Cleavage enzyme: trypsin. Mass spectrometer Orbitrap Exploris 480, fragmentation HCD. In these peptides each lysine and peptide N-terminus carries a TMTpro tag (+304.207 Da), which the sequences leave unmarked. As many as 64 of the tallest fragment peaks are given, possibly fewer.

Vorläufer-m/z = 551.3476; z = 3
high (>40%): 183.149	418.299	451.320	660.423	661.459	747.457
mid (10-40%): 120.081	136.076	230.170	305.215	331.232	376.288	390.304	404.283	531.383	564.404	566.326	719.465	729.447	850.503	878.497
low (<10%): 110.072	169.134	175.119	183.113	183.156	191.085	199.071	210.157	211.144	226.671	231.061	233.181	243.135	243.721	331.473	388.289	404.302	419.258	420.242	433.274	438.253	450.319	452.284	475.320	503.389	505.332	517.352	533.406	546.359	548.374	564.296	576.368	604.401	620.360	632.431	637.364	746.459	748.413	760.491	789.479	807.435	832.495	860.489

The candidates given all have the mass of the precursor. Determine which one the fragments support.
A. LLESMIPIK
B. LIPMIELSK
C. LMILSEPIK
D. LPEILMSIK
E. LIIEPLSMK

Candidate A: LLESMIPIK.

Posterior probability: 99%
Interpreted peaks: [(183.149, "internal IP-CO"), (211.144, "internal IP"), (243.135, "internal LE"), (305.215, "tag ion"), (331.232, "y3 2+"), (390.304, "a1"), (418.299, "b1"), (451.320, "y1"), (503.389, "a2"), (531.383, "b2"), (564.404, "y2"), (632.431, "a3"), (660.423, "b3"), (661.459, "y3"), (719.465, "a4"), (729.447, "b4-H2O"), (747.457, "b4"), (850.503, "a5"), (860.489, "b5-H2O"), (878.497, "b5")]